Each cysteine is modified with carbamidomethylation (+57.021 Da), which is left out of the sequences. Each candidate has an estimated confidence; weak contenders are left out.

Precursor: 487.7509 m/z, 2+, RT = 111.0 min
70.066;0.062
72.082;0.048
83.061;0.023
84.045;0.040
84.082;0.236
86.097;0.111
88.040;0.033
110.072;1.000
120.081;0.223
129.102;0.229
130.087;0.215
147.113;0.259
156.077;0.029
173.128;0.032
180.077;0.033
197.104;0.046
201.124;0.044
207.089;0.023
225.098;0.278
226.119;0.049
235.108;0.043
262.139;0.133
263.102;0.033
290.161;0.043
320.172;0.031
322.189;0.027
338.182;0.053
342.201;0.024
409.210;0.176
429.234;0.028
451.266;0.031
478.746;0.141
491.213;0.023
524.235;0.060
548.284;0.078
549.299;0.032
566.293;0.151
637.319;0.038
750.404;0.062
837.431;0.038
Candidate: HSLLDFDK
Estimated confidence: secure, 99%
Mods: none
Formula: C44H67N11O14
Monoisotopic mass: 973.4869 Da
Error: +0.4 ppm
Cleavages seen: 7 of 7
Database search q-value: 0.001
Annotated peaks:
* 84.082 = immonium K-NH3
* 86.097 = immonium L/I
* 88.040 = immonium D
* 110.072 = immonium H
* 120.081 = immonium F
* 129.102 = y1-H2O
* 130.087 = y1-NH3
* 147.113 = y1
* 173.128 = int. SL-CO
* 197.104 = a2
* 201.124 = int. SL
* 207.089 = b2-H2O
* 225.098 = b2
* 235.108 = int. DF-CO
* 262.139 = y2
* 263.102 = int. DF
* 320.172 = b3-H2O
* 338.182 = b3
* 342.201 = int. LLD
* 409.210 = y3
* 429.234 = int. SLLD
* 451.266 = b4
* 478.746 = precursor-H2O 2+
* 491.213 = int. LDFD
* 524.235 = y4
* 548.284 = b5-H2O
* 566.293 = b5
* 637.319 = y5
* 750.404 = y6
* 837.431 = y7

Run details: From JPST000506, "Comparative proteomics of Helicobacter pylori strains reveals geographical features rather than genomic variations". The sample: organism: Helicobacter pylori. Protease: trypsin.